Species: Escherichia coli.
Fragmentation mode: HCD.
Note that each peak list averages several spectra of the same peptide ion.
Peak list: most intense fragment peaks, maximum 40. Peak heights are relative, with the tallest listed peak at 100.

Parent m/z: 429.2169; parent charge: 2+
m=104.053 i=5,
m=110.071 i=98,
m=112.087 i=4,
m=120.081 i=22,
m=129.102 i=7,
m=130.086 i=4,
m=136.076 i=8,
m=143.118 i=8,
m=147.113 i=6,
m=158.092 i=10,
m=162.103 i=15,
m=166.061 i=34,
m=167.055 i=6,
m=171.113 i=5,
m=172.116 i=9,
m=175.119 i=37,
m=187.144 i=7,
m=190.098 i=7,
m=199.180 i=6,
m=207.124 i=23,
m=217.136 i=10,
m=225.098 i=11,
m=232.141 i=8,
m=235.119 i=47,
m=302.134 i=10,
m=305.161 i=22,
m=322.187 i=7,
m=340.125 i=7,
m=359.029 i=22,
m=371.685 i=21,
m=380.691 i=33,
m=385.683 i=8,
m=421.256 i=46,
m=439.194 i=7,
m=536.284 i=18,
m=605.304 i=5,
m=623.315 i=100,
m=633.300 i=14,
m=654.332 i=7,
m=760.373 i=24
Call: PHSDVFR
Reliability: 0.99
Modifications: none
Theoretical neutral mass: 856.4192 Da
Intensity explained: 74%
Source protein: Aconitate hydratase B (acnB, P36683)
Position in protein: 364-370
Organism: Escherichia coli
Assigned peaks: {"y1 +R": 175.119, "y2 +F": 322.187, "y3 +V": 421.256, "y4 +D": 536.284, "y5 +S": 623.315, "y6 +H": 760.373, "y6++": 380.691, "b2 +PH": 235.119, "y1-NH3": 158.092, "y2-NH3": 305.161, "y5-H2O": 605.304, "y6-H2O++": 371.685, "a2": 207.124, "internal-HS": 225.098, "internal-SDV": 302.134, "internal-HSD": 340.125, "internal-HSDV": 439.194, "imm. H": 110.071, "imm. R-NH3": 112.087, "imm. F": 120.081}